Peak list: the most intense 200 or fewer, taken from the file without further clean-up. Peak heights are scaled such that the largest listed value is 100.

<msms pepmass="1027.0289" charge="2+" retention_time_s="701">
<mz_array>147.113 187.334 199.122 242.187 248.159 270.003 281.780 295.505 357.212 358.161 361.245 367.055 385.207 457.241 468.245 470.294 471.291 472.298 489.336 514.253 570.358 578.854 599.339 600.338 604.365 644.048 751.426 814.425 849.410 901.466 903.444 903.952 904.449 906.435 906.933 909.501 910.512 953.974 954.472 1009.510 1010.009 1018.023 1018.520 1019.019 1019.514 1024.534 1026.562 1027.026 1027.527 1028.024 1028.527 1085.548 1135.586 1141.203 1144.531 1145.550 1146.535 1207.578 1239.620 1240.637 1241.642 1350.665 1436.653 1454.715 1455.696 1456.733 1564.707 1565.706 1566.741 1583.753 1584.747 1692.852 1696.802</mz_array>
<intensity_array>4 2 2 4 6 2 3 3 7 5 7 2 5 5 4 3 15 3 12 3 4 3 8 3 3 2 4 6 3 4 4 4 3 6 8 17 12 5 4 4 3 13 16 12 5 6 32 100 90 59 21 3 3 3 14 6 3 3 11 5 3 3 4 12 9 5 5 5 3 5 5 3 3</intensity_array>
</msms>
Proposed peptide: LKDLESQSQDGTFDKLTK
Estimated probability: 0.99
Modified residues: none
Monoisotopic mass: 2052.0375 Da
Mass error: +2.8 ppm
Explained intensity: 77%
Backbone bonds with an ion: 14 of 17
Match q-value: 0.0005
Measured neutral mass: 2052.043 Da
Residues whose order the peaks leave open: L1-K2, S6-Q7, G11-T12
Fragment matches: 147.113 y1, 242.187 b2, 248.159 y2, 357.212 b3, 358.161 int(DLE), 361.245 y3, 470.294 b4, 489.336 y4, 599.339 b5, 600.338 b5 13C, 604.365 y5, 751.426 y6, 814.425 b7, 901.466 b8, 903.444 b16^2, 903.952 b16^2 13C, 904.449 b16^2 13C2, 906.435 y16^2, 906.933 y16^2 13C, 909.501 y8, 910.512 y8 13C, 953.974 b17^2, 954.472 b17^2 13C, 1018.023 parent-18^2, 1018.520 parent-18^2 13C, 1019.019 parent-18^2 13C2, 1019.514 parent-18^2 13C3, 1024.534 y9, 1027.026 parent^2, 1027.527 parent^2 13C, 1028.024 parent^2 13C2, 1028.527 parent^2 13C3, 1144.531 b10, 1239.620 y11, 1350.665 y12-17, 1454.715 y13, 1564.707 b14, 1565.706 b14 13C, 1566.741 y14-17, 1583.753 y14, 1584.747 y14 13C

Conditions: Environmental isolates cultivated from high-altitude Andean lakes were identified by tandem mass spectrometry proteotyping and compared with 16S rRNA gene sequencing. This dataset holds the shotgun proteome of isolate SS13, a potential new genus related to Chromatiaceae/Alteromonadaceae, searched against a Rheinheimera pan-proteome and its own genome-derived database. The enzyme used for digestion was trypsin. Instrument of acquisition: Q Exactive HF.